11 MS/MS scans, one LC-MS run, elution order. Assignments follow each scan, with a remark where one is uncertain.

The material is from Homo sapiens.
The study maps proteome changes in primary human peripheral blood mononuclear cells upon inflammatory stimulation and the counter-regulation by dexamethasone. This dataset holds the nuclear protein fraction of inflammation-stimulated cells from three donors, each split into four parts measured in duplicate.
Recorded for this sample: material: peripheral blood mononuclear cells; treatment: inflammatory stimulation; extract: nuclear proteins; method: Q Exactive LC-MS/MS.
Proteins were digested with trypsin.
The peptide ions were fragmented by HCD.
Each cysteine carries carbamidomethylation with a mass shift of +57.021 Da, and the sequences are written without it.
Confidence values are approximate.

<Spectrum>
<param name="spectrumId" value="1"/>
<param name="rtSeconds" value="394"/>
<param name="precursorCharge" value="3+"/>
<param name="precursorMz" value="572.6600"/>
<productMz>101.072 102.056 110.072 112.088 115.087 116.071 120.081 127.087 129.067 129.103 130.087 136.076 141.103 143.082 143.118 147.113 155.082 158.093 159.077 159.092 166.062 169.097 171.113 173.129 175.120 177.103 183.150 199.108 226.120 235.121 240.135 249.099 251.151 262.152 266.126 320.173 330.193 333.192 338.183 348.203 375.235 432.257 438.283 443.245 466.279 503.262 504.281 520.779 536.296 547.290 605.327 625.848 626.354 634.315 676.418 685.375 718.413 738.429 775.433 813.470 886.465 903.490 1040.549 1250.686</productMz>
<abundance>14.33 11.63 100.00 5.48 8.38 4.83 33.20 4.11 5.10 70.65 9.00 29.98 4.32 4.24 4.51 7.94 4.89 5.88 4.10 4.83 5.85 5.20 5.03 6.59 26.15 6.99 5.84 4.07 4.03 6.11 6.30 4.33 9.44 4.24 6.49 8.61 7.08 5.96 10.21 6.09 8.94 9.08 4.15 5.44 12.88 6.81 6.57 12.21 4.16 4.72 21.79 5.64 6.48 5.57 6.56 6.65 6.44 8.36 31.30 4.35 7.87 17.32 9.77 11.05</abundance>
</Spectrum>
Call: KSLHPIHQGITELSR - 0.90
Precursor mass error: +6.0 ppm
Protein's organism: Homo sapiens
Residues the ladder does not order: K1-H4, P5-I6
Peaks accounted for: immonium Q = 101.07, immonium E = 102.06, immonium H = 110.07, immonium R-NH3 = 112.09, internal-GI-CO = 143.12, y1-NH3 = 158.09, internal-GI = 171.11, y1 = 175.12, b2-NH3 = 199.11, internal-HP = 235.12, internal-LH = 251.15, y2 = 262.15, internal-HQ = 266.13, internal-SLH-H2O = 320.17, b6-NH3++ = 330.19, internal-SLH = 338.18, internal-LHP = 348.20, y3 = 375.24, a4 = 438.28, y8-H2O++ = 443.25, b4 = 466.28, y4 = 504.28, y9++ = 520.78, y5 = 605.33, y11++ = 625.85, y11++ M+1 = 626.35, b6 = 676.42, y12-H2O++ = 685.38, y6 = 718.41, y7 = 775.43, b7 = 813.47, y8-NH3 = 886.47, y8 = 903.49, y9 = 1040.55, y11 = 1250.69

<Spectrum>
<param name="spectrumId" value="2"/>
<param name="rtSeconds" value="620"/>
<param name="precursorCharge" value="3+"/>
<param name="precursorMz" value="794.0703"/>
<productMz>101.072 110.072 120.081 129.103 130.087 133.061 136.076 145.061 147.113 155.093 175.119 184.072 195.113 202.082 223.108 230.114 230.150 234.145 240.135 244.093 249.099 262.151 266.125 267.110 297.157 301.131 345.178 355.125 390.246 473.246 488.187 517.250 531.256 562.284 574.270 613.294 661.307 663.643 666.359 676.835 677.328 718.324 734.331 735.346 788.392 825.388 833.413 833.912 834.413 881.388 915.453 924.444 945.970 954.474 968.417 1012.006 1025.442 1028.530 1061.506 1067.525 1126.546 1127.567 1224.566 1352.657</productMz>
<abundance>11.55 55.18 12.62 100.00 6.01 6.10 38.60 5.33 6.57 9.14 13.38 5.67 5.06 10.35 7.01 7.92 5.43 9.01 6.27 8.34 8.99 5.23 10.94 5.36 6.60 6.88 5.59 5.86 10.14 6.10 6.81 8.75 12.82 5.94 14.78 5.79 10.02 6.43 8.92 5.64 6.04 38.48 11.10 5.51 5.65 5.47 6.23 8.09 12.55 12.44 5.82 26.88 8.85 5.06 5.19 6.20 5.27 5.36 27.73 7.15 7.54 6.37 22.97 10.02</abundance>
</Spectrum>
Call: KTQDQISNIKYHEEFEKSR - 0.99
Precursor mass error: +3.0 ppm
Protein's organism: Homo sapiens
Residues the ladder does not order: D4-I6, S7-N8, F15-E16
Peaks accounted for: immonium Q = 101.07, immonium H = 110.07, immonium F = 120.08, immonium Y = 136.08, y1 = 175.12, internal-SN-H2O = 184.07, internal-SN = 202.08, internal-TQ = 230.11, b2 = 230.15, internal-QD = 244.09, internal-HE-H2O = 249.10, y2 = 262.15, internal-HE = 267.11, internal-YH = 301.13, internal-EKS = 345.18, y3 = 390.25, y8++ = 531.26, y5 = 666.36, y10++ = 676.84, prec-NH3+++ = 788.39, y13++ = 833.91, y13++ M+1 = 834.41, b8 = 915.45, y7 = 924.44, y15-NH3++ = 945.97, y16++ = 1012.01, b9 = 1028.53, y8 = 1061.51, y17-NH3++ = 1067.53, y18++ = 1126.55, y9 = 1224.57, y10 = 1352.66

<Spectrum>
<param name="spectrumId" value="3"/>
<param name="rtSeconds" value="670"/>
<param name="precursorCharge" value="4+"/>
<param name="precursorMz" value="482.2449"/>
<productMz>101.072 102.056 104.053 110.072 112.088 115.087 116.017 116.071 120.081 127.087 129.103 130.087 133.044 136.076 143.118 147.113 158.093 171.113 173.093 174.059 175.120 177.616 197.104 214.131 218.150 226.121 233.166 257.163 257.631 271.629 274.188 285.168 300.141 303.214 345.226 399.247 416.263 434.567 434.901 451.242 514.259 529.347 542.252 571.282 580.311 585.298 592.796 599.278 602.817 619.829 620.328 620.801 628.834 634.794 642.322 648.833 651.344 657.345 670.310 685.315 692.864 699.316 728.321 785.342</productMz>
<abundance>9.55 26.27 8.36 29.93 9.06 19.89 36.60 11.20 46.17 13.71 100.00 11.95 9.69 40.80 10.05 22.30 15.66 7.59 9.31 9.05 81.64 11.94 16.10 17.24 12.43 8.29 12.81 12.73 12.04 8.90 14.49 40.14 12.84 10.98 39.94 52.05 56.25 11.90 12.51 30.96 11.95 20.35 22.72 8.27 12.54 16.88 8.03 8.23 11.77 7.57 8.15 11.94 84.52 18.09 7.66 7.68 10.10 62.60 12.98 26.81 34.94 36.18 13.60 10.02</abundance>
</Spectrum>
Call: GRAPCAGPSREEELAAVR - 0.99
Precursor mass error: -1.7 ppm
Protein's organism: Homo sapiens
Residues the ladder does not order: G1-R2, P4-C5, S9-E12
Peaks accounted for: immonium E = 102.06, immonium R-NH3 = 112.09, immonium C(cam) = 133.04, internal-AV-CO = 143.12, y1-NH3 = 158.09, internal-AV = 171.11, y1 = 175.12, b2-NH3 = 197.10, b2 = 214.13, internal-AGP = 226.12, y2-NH3 = 257.16, b5++ = 271.63, y2 = 274.19, b3 = 285.17, y3 = 345.23, y4 = 416.26, a5 = 514.26, y5 = 529.35, b5 = 542.25, y10++ = 580.31, internal-PSREE = 599.28, y11-H2O++ = 619.83, y11-H2O++ M+1 = 620.33, y11++ = 628.83, b12++ = 634.79, y12-NH3++ = 648.83, y12++ = 657.35, b7 = 670.31, y13++ = 692.86, b13++ = 699.32, internal-PSREEE = 728.32

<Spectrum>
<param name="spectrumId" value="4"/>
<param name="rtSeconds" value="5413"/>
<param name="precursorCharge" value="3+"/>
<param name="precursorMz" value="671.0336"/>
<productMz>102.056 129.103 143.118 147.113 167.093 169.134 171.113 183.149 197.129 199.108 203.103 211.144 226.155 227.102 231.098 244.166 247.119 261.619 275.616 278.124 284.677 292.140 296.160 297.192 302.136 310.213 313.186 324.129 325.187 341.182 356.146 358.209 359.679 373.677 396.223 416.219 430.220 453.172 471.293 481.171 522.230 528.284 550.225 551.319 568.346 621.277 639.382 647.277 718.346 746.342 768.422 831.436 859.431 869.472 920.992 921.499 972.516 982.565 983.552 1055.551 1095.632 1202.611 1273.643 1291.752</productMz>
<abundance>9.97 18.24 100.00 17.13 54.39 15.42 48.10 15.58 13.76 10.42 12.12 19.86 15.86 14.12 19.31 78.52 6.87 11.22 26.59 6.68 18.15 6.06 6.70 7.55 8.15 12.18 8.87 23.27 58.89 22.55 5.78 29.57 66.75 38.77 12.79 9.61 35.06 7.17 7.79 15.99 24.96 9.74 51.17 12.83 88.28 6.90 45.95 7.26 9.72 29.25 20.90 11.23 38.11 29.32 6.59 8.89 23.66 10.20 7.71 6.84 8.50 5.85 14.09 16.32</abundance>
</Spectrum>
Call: [+43.0058]-VAPEEHPILLTEAPLNPK - 0.99
Precursor mass error: +0.2 ppm
Residues the ladder does not order: V1-I8
Peaks accounted for: immonium E = 102.06, y1-H2O = 129.10, y1 = 147.11, y2-H2O = 226.16, y2 = 244.17, y5++ = 284.68, internal-TEA = 302.14, internal-PLN = 325.19, y3-NH3 = 341.18, internal-PEE = 356.15, y3 = 358.21, internal-APLN = 396.22, y4 = 471.29, y5-NH3 = 551.32, y5 = 568.35, y6 = 639.38, y7 = 768.42, y8 = 869.47, y9 = 982.57, y10 = 1095.63

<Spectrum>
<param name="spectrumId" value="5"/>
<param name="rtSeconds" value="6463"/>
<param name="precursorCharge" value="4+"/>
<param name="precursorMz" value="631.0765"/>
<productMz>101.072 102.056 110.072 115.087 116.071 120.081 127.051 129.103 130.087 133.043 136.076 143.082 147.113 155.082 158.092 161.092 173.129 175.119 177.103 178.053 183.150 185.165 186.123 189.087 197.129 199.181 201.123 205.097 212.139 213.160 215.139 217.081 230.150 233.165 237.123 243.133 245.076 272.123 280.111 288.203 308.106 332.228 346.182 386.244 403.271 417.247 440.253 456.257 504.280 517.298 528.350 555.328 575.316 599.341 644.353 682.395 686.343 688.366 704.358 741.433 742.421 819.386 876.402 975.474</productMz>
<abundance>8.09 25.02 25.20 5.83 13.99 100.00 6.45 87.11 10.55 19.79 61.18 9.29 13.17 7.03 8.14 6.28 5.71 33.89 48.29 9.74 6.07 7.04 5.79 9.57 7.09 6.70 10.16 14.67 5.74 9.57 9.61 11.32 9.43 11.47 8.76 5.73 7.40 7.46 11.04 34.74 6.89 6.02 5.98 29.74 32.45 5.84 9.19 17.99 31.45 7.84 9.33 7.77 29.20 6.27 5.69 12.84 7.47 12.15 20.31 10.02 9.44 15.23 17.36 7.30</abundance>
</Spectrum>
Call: STTKVGNIEIKDLM[+15.9949]VGDEASELR - 0.99
Precursor mass error: +1.1 ppm
Protein's organism: Homo sapiens
Residues the ladder does not order: S1-T2, T3-V5, G6-N7, I8-M14
Peaks accounted for: immonium E = 102.06, y1-NH3 = 158.09, a2 = 161.09, y1 = 175.12, b2 = 189.09, b3-H2O = 272.12, y2 = 288.20, y3 = 417.25, y4 = 504.28, b5 = 517.30, y5 = 575.32, y6-H2O = 686.34, b7 = 688.37, y6 = 704.36, y7 = 819.39, y8 = 876.40, y9 = 975.47

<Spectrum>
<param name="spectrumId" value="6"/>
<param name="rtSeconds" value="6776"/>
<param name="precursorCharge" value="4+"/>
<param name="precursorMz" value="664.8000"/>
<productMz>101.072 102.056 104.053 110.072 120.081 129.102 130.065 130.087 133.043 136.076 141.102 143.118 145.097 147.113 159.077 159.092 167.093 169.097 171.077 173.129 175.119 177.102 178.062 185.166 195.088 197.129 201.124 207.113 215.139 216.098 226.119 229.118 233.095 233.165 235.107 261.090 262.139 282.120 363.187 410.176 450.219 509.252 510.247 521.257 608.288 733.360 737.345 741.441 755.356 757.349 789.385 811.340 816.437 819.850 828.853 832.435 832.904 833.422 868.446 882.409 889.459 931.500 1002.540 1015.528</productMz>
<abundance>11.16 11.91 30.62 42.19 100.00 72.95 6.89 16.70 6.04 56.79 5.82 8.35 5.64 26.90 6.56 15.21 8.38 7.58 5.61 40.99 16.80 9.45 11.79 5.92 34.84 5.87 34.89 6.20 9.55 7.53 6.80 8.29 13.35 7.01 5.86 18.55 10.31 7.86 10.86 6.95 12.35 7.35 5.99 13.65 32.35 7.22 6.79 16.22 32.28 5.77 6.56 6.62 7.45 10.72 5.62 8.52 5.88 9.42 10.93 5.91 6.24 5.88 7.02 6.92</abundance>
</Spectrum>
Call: GHSGAVMELHYNTDGSMLFSASTDK with an M+1 precursor - 0.85; anything else - 0.15
Protein's organism: Homo sapiens
Residues the ladder does not order: G1-H2, G4-A5, V6-L9, H10-S16
Peaks accounted for: immonium E = 102.06, immonium M = 104.05, immonium H = 110.07, immonium F = 120.08, y1-H2O = 129.10, y1-NH3 = 130.09, immonium Y = 136.08, y1 = 147.11, internal-SA = 159.08, a2 = 167.09, b2 = 195.09, internal-FS-CO = 207.11, internal-NT = 216.10, internal-ME-CO = 233.10, internal-FS = 235.11, internal-ME = 261.09, y2 = 262.14, b3 = 282.12, y3 = 363.19, b5 = 410.18, y4 = 450.22, y5 = 521.26, y6 = 608.29, y7-H2O = 737.35, y7 = 755.36, b16-H2O++ = 819.85, b16++ = 828.85, y8 = 868.45, b9 = 882.41

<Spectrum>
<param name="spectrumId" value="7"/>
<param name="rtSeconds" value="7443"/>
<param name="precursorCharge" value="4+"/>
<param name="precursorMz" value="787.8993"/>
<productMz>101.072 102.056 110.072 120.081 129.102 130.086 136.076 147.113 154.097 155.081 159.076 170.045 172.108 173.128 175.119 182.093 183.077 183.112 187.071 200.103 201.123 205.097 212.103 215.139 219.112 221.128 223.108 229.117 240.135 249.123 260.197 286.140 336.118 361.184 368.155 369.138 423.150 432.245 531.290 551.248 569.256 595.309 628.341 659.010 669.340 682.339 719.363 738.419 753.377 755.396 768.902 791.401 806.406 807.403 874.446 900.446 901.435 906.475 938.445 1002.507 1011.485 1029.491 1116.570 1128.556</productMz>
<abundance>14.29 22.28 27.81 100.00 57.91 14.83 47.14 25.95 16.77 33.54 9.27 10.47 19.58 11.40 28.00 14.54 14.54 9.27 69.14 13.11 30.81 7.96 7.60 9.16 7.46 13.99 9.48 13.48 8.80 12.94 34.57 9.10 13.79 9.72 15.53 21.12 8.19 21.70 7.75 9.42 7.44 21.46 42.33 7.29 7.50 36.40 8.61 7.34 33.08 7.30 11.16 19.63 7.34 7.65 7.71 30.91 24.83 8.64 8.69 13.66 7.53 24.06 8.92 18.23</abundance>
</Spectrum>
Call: QAGEVTFADAHRPKLNEGVVEFASYGDLK - 0.90
Precursor mass error: +1.8 ppm
Protein's organism: Homo sapiens
Residues the ladder does not order: Q1-A2, G3-V19, G26-D27
Peaks accounted for: a1 = 101.07, immonium E = 102.06, immonium H = 110.07, immonium F = 120.08, y1-H2O = 129.10, y1-NH3 = 130.09, immonium Y = 136.08, y1 = 147.11, internal-AS = 159.08, a2 = 172.11, internal-VT-CO = 173.13, b2-H2O = 182.09, b2-NH3 = 183.08, internal-VT-H2O = 183.11, internal-GE = 187.07, b2 = 200.10, internal-VT = 201.12, internal-FA = 219.11, internal-TF-CO = 221.13, internal-EV = 229.12, internal-TF = 249.12, y2 = 260.20, internal-GEV = 286.14, internal-YGD = 336.12, b4-H2O = 368.16, b4-NH3 = 369.14, internal-SYGD = 423.15, y4 = 432.25, b6-NH3 = 569.26, y5 = 595.31, y6 = 682.34, y7 = 753.38, y8 = 900.45, b19-NH3++ = 1002.51, y9-H2O = 1011.49, y9 = 1029.49, y10 = 1128.56

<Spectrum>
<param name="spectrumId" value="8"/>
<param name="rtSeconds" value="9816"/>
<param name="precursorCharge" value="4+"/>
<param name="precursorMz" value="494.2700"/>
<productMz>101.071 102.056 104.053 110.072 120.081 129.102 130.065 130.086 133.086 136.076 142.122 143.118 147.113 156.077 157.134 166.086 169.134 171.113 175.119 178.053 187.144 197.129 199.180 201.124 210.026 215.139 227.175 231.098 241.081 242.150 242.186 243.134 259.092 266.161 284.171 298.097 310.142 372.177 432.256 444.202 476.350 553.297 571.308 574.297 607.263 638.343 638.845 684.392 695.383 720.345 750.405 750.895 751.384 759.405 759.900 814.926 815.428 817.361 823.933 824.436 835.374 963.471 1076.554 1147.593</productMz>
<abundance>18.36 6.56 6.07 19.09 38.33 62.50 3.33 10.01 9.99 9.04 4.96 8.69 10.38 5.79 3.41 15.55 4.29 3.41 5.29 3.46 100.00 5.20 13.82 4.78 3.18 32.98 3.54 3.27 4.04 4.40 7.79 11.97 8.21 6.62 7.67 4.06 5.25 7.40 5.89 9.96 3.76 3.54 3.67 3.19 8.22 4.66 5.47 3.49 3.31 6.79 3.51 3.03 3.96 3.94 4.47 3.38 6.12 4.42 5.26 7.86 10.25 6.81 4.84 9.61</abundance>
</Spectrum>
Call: TLIEELKALKDLYCHK - 0.90
Precursor mass error: -7.4 ppm
Protein's organism: Homo sapiens
Residues the ladder does not order: T1-L2, E5-L6
Peaks accounted for: immonium E = 102.06, immonium H = 110.07, y1-H2O = 129.10, y1-NH3 = 130.09, immonium Y = 136.08, y1 = 147.11, a2 = 187.14, b2-H2O = 197.13, internal-LI-CO = 199.18, b2 = 215.14, internal-LI = 227.18, internal-EE-CO = 231.10, internal-EE-H2O = 241.08, internal-LK = 242.19, internal-IE = 243.13, internal-EE = 259.09, y2-H2O = 266.16, y2 = 284.17, internal-CH = 298.10, internal-IEE = 372.18, y3 = 444.20, y9++ = 574.30, y4 = 607.26, y10++ = 638.34, y10++ M+1 = 638.85, y5 = 720.35, y12-H2O++ = 750.41, y12-NH3++ = 750.90, y12++ = 759.41, y12++ M+1 = 759.90, y13-H2O++ = 814.93, y13-NH3++ = 815.43, y6-H2O = 817.36, y13++ = 823.93, y13++ M+1 = 824.44, y6 = 835.37, y7 = 963.47, y8 = 1076.55, y9 = 1147.59

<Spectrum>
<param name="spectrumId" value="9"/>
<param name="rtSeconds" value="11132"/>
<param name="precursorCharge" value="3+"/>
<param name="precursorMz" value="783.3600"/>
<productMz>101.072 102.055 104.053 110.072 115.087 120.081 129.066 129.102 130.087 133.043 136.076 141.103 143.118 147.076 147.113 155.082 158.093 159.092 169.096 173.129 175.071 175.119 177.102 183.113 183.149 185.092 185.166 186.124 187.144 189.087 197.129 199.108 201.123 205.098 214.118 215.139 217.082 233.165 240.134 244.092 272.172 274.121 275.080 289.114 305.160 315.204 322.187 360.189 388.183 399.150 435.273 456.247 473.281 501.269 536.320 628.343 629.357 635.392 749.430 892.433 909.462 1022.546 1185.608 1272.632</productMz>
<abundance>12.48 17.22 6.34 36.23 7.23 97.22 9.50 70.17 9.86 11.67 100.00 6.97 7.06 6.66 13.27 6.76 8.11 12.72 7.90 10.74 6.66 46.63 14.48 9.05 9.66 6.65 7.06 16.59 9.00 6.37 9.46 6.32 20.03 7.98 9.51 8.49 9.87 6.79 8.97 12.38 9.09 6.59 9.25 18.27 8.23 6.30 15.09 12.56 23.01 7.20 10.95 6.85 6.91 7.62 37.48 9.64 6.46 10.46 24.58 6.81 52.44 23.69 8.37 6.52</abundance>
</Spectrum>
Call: SSNVLSEDQ[+0.9840]DSYLCNVTLFR - 0.90; SSNVLSEDQDSYLCNVTLFR with an M+1 precursor - 0.10
Either deamidation, or the instrument picked a heavier isotope.
Precursor mass error: -2.4 ppm
Protein's organism: Homo sapiens
Residues the ladder does not order: S6-D10
Peaks accounted for, assuming the first: immonium E = 102.06, immonium F = 120.08, immonium C(cam) = 133.04, immonium Y = 136.08, a2 = 147.08, y1-NH3 = 158.09, internal-LS-CO = 173.13, b2 = 175.07, y1 = 175.12, internal-LS-H2O = 183.11, internal-NV-CO = 186.12, internal-TL-CO = 187.14, internal-SE-CO = 189.09, internal-TL-H2O = 197.13, internal-LS = 201.12, internal-NV = 214.12, internal-TL = 215.14, internal-SE = 217.08, internal-LC = 274.12, internal-CN = 275.08, b3 = 289.11, y2-NH3 = 305.16, y2 = 322.19, a4 = 360.19, b4 = 388.18, y3 = 435.27, b5 = 501.27, y4 = 536.32, y5 = 635.39, y6 = 749.43, y7-NH3 = 892.43, y7 = 909.46, y8 = 1022.55, y9 = 1185.61, y10 = 1272.63

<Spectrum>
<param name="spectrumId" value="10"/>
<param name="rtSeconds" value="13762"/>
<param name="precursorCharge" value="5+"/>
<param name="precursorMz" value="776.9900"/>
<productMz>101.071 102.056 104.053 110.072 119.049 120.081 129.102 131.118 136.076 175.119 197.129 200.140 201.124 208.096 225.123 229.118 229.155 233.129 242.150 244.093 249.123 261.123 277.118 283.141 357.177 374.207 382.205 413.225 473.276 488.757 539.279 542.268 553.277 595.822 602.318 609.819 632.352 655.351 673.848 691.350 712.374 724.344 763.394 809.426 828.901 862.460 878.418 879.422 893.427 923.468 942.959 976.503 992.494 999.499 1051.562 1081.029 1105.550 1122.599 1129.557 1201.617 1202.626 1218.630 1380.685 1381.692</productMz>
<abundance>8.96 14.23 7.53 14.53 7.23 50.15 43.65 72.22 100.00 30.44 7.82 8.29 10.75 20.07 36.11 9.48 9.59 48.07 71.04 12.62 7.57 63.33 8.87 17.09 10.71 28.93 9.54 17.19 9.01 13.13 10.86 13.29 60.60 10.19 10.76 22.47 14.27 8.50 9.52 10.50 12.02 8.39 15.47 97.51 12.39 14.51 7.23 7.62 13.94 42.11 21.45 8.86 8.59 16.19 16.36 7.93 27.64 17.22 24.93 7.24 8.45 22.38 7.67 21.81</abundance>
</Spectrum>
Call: LQPGQVLHMVN[+0.9840]ELYPYIVEFEEEAKNPGLETHR - 0.65; LQPGQ[+0.9840]VLHMVNELYPYIVEFEEEAKNPGLETHR - 0.30
These differ only in where the modification sits.
Protein's organism: Homo sapiens
Peaks accounted for, assuming the first: immonium Q = 101.07, immonium E = 102.06, immonium M = 104.05, immonium H = 110.07, immonium F = 120.08, immonium Y = 136.08, y1 = 175.12, internal-AK = 200.14, internal-VE-CO = 201.12, b2-NH3 = 225.12, internal-VE = 229.12, internal-YP-CO = 233.13, b2 = 242.15, internal-EF-CO = 249.12, internal-YP = 261.12, internal-EF = 277.12, internal-QPG = 283.14, internal-LYP = 374.21, internal-PGQV = 382.21, y3 = 413.23, internal-PYIV = 473.28, y4 = 542.27, internal-PYIVE = 602.32, b11++ = 609.82, internal-PGQVLH = 632.35, y5 = 655.35, y6 = 712.37, y7 = 809.43, y14++ = 828.90, y15++ = 893.43, y8 = 923.47, y16++ = 942.96, y17++ = 999.50, y9 = 1051.56, y18++ = 1081.03, y10 = 1122.60, y19++ = 1129.56, b11 = 1218.63, y12 = 1380.69

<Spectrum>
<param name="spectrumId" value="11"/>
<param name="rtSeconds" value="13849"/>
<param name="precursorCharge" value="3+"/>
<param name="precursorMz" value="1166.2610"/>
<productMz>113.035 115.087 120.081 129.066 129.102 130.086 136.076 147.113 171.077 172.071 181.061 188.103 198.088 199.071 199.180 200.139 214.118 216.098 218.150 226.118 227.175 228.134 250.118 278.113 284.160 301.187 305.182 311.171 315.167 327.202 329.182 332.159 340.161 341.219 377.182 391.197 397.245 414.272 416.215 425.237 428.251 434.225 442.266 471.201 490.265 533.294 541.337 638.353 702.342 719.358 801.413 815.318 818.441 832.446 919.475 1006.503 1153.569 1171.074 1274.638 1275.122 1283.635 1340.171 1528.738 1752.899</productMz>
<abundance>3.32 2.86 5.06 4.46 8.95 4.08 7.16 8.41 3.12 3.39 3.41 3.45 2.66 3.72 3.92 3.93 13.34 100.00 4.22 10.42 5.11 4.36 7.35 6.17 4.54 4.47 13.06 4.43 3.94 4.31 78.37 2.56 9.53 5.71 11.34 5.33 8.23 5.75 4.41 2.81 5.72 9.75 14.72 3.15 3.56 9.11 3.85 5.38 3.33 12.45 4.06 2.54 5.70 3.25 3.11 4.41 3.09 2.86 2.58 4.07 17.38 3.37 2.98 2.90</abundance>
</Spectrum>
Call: TNLIVNYLPQNMTQDELRSLFSSIGEVESAK - 0.99
Precursor mass error: +1.6 ppm
Protein's organism: Homo sapiens
Residues the ladder does not order: T1-N2, N6-Y7, P9-Q10, N11-L20, G25-E26
Peaks accounted for: immonium F = 120.08, y1-H2O = 129.10, y1-NH3 = 130.09, immonium Y = 136.08, y1 = 147.11, a2 = 188.10, b2-H2O = 198.09, b2-NH3 = 199.07, internal-LI-CO = 199.18, y2-H2O = 200.14, internal-VN = 214.12, b2 = 216.10, y2 = 218.15, internal-PQ = 226.12, internal-LI = 227.18, internal-NL = 228.13, internal-NY-CO = 250.12, internal-NY = 278.11, a3 = 301.19, y3 = 305.18, b3-H2O = 311.17, internal-IVN = 327.20, b3 = 329.18, internal-PQN = 340.16, internal-NLI = 341.22, internal-VNY = 377.18, internal-NYL = 391.20, a4 = 414.27, y4-H2O = 416.22, b4-NH3 = 425.24, y4 = 434.23, b4 = 442.27, internal-PQNM = 471.20, internal-IVNY = 490.27, y5 = 533.29, b5 = 541.34, b6-NH3 = 638.35, y7 = 719.36, b7-NH3 = 801.41, b7 = 818.44, y8 = 832.45, y9 = 919.48, y10 = 1006.50, y11 = 1153.57, y21++ = 1171.07, y23-NH3++ = 1275.12, y23++ = 1283.64, y24++ = 1340.17